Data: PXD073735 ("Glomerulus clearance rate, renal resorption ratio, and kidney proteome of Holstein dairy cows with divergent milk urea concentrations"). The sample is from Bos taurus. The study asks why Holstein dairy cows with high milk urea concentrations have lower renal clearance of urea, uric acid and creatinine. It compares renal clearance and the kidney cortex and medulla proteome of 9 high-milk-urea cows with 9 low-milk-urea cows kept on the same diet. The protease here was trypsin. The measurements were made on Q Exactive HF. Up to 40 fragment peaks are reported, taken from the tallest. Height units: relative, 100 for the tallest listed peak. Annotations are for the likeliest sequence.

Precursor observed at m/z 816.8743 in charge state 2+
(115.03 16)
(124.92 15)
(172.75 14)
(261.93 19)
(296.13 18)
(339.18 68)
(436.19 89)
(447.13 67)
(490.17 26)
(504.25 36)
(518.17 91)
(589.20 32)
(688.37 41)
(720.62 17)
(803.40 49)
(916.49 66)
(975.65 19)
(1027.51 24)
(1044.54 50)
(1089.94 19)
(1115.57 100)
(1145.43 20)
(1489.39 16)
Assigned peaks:
504.25,y4
688.37,y6 +AL
803.40,y7 +D
916.49,y8 +L
1044.54,y9 +Q
1115.57,y10 +A
296.13,b3 +HGT
447.13,b4 +C(triox)
518.17,b5 +A
589.20,b6 +A
1027.51,y9-NH3
490.17,a5
Candidate peptides:
#1 HGTC(triox)AAQLDALNSQR	fairly high
Calculated mass: 1631.7322 Da; Precursor mass error: +1.1 ppm; Backbone bonds with an ion: 8 of 14; Observed mass: 1631.734 Da; Order taken from the database: H1-T3, A10-L11, N12-R15